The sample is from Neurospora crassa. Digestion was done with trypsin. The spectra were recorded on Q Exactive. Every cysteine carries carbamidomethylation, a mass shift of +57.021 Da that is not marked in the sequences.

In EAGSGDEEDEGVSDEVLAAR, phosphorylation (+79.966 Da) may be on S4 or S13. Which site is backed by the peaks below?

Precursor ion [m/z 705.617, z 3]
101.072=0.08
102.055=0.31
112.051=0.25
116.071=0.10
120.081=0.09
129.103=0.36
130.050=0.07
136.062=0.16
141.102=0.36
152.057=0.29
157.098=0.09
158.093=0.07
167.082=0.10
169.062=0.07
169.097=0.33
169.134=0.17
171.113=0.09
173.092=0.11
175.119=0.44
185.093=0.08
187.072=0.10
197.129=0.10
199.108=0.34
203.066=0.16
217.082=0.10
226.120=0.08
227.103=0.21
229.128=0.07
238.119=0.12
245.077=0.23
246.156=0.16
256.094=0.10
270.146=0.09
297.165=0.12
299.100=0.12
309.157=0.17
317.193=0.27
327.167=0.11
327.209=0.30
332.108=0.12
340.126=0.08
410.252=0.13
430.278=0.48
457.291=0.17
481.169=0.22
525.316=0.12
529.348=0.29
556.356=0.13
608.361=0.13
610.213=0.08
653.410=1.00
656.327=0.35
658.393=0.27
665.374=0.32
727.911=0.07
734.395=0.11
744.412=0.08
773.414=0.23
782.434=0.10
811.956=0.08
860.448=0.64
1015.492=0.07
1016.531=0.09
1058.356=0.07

S4 bears the modification, and the peptide is EAGS[+79.9663]GDEEDEGVSDEVLAAR. y8 at 860.448 and y10 at 1016.531 can be matched with the modification on S4, but not with it on S13.

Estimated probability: 0.99
Fragment assignments: 860.448 y8, 430.278 y4, 175.119 y1, 102.055 a1, 529.348 y5, 317.193 y3, 658.393 y6, 773.414 y7, 246.156 y2, 332.108 int SDE, 173.092 a2, 1016.531 y10, 1058.356 b11-H3PO4, 158.093 y1-NH3, 229.128 y2-NH3